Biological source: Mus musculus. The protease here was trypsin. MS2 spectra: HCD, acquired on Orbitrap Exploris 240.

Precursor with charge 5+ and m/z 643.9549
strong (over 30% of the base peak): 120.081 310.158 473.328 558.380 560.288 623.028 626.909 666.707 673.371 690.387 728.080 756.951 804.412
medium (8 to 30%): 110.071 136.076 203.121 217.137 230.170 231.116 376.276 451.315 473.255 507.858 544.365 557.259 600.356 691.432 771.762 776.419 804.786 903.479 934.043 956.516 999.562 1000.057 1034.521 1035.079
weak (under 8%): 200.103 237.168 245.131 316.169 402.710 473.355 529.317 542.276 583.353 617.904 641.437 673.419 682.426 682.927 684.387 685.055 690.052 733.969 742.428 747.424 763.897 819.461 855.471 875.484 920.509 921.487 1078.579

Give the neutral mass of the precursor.
3214.738 Da, which is the difference m/z − 1.00728 multiplied by 5.

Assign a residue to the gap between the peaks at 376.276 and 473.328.
Gap of 97.052 observed, consistent with residue mass 97.053 for proline (P).

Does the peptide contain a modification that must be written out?
Yes, the peptide carries a TMT 6/10/11-plex tag on the N-terminus, biotinylation on K12, a TMT 6/10/11-plex tag on K18 and a TMT 6/10/11-plex tag on K21.

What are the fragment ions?
110.07 = immonium H; 203.12 = internal MV-CO; 217.14 = internal LM-CO; 230.17 = whole tag; 231.12 = internal MV; 237.17 = y2²⁺; 245.13 = internal LM; 316.17 = internal MIA; 376.28 = y1; 451.32 = y4²⁺; 473.26 = b3; 473.33 = y2; 507.86 = y5²⁺; 542.28 = b4-H2O; 544.37 = y3; 557.26 = internal AMK[+226.0776]; 558.38 = y6²⁺; 560.29 = b4; 617.90 = y7-H2O²⁺; 623.03 = y10³⁺; 626.91 = y7²⁺; 666.71 = y11³⁺; 673.37 = b5; 682.43 = y8-H2O²⁺; 682.93 = y8-H2O²⁺ M+1; 690.39 = y12³⁺; 691.43 = y8²⁺; 728.08 = y13³⁺; 756.95 = y9²⁺; 771.76 = y14³⁺; 776.42 = a6; 804.41 = b6; 804.79 = y15³⁺; 875.48 = a7; 903.48 = b7; 934.04 = y10²⁺; 999.56 = y11²⁺; 1000.06 = y11²⁺ M+1; 1034.52 = b8; 1035.08 = y12²⁺

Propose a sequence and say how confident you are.
[+229.1629]-AGDSLMVMIAMK[+226.0776]MEHTIK[+229.1629]APK[+229.1629] (confidence 0.90)

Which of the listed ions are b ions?
b3, b4, b5, b6, b7 and b8.

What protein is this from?
Methylcrotonoyl-CoA carboxylase subunit alpha, mitochondrial (Mccc1, Q99MR8), residues 666 to 686.

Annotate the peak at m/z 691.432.
That peak, m/z 691.432, is y8²⁺: the last 8 residues (EHTIKAPK), charge 2+.

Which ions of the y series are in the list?
y1, y2, y3, y4, y5, y6, y7, y8, y9, y10, y11, y12, y13, y14 and y15.